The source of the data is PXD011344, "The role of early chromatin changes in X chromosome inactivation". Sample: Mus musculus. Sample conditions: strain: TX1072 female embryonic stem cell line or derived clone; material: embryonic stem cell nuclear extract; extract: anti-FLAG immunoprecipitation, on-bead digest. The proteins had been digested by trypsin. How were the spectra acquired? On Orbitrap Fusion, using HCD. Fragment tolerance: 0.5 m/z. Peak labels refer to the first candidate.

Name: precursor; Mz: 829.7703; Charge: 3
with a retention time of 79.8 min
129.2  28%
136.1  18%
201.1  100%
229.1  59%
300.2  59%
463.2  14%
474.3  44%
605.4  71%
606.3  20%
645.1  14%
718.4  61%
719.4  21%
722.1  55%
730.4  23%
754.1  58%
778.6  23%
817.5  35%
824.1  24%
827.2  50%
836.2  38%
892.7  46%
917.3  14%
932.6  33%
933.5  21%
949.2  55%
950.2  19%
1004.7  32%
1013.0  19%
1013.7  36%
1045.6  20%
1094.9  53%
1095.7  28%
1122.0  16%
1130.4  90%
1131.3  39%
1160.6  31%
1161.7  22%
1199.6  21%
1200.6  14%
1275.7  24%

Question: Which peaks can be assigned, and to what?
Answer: y5 at 474.3, y6 +M at 605.4, y7 +I at 718.4, y8 +V at 817.5, y9 +D at 932.6, y10 +I at 1045.6, y11 +D at 1160.6, y12(2+) +K at 645.1, y15(2+) +HNI at 827.2, y16(2+) +M at 892.7, y17(2+) +L at 949.2, y18(2+) +Q at 1013.0, y19(2+) +Y at 1094.9, y19(3+) at 730.4, y20(2+) +A at 1130.4, y20(3+) at 754.1, b2 +DI at 229.1, b3 +A at 300.2, b4 +Y at 463.2, b10 at 1199.6, b12(2+) +KD at 722.1, b13(2+) +I at 778.6, b14(2+) +D at 836.2, y1-18 at 129.2, a2 at 201.1, p-18(3+) at 824.1, immonium Y at 136.1, y6 M+1 at 606.3, y7 M+1 at 719.4, y9 M+1 at 933.5, y11 M+1 at 1161.7, b10 M+1 at 1200.6

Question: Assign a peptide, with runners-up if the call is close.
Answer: DIAYQLMHNIKDIDVIMGGGRK (very high)

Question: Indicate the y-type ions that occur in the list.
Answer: y5, y6, y7, y8, y9, y10, y11, y12, y15, y16, y17, y18, y19 and y20.